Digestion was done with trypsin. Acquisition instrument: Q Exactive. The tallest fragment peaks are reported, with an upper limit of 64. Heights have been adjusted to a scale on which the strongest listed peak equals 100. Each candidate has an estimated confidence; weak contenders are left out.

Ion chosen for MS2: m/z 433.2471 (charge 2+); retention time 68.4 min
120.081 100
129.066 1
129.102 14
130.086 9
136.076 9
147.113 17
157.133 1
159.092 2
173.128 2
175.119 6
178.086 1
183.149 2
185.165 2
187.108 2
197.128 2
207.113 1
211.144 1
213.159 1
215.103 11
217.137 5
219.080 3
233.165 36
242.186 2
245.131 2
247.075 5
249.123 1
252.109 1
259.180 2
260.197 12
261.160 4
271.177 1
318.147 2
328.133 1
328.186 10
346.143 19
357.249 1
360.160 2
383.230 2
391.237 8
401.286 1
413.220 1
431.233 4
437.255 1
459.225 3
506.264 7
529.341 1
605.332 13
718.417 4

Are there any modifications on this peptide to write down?
No modification to report.

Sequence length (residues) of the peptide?
It contains 7 residues.

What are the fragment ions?
* 147.113 = y1 +K
* 260.197 = y2 +I
* 391.237 = y3 +M
* 506.264 = y4 +D
* 605.332 = y5 +V
* 718.417 = y6 +I
* 261.160 = b2 +FI
* 129.102 = y1-H2O
* 130.086 = y1-NH3
* 242.186 = y2-H2O
* 233.165 = a2
* 185.165 = int IV-CO
* 187.108 = int VD-CO
* 213.159 = int IV
* 215.103 = int VD
* 217.137 = int MI-CO
* 219.080 = int DM-CO
* 245.131 = int MI
* 247.075 = int DM
* 328.186 = int IVD
* 346.143 = int VDM
* 360.160 = int DMI
* 459.225 = int IVDM
* 120.081 = immonium F

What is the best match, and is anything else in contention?
FIVDMIK
Certainty: 0.99

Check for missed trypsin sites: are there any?
No site was missed.